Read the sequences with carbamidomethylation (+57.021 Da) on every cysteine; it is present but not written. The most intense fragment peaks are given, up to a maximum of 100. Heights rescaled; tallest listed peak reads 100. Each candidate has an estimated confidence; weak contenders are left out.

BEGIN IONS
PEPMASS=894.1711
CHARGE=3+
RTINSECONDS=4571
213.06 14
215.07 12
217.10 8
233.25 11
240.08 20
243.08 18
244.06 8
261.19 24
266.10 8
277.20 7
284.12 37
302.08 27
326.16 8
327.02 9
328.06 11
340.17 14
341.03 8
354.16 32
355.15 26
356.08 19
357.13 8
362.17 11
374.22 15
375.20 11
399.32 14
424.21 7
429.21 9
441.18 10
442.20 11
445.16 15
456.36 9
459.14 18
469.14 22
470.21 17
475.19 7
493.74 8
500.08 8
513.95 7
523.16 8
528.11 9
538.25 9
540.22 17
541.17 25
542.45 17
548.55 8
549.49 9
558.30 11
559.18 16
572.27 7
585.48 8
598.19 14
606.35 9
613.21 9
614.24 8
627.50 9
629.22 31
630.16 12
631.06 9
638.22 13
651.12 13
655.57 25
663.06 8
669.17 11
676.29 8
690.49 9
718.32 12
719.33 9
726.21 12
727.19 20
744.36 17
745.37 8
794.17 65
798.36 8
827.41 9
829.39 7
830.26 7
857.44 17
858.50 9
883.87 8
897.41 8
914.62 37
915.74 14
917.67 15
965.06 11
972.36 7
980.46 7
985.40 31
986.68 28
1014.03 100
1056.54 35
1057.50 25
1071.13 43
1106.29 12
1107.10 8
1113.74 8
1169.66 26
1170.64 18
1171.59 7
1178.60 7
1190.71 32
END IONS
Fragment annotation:
m/z 261.19: y2
m/z 459.14: y3
m/z 572.27: y4
m/z 629.22: y5
m/z 744.36: y6
m/z 857.44: y7
m/z 914.62: y8
m/z 985.40: y9
m/z 1056.54: y10
m/z 1169.66: y11
m/z 585.48: y11^2+
m/z 965.06: y18^2+
m/z 1014.03: y19^2+
m/z 1106.29: y21^2+
m/z 794.17: y23^3+
m/z 302.08: b3
m/z 541.17: b6
m/z 243.08: y2-H2O
m/z 284.12: b3-H2O
m/z 523.16: b6-H2O
m/z 442.20: y3-NH3 or a5
m/z 897.41: b9-H2O or y8-NH3
m/z 630.16: y5 isotope
m/z 745.37: y6 isotope
m/z 858.50: y7 isotope
m/z 915.74: y8 isotope
m/z 1057.50: y10 isotope
m/z 1170.64: y11 isotope
Suggested sequence: SVDPAANPYLALSVLLAAGLDGIK[Butyryl]NK (probable)
PTMs: butyrylation on K24
Formula: C122H202N30O37
Theoretical neutral mass: 2679.4847 Da
Precursor mass error: +2.5 ppm
Backbone bonds with an ion: 15 of 25
Protein's organism: Bacillus subtilis
Residues whose order the peaks leave open: S1-D3, P4-A5, Y9-L15, N25-K26

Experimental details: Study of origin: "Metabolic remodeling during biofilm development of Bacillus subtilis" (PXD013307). Origin (species): Bacillus subtilis subsp. subtilis NCIB 3610 = ATCC 6051 = DSM 10. Sample conditions: strain: NCIB 3610; material: pellicle biofilm cells; time: 32 h. Digestion of the proteins employed trypsin. Fragmentation: HCD. Fragment masses are of low resolution, good to about 0.5 m/z.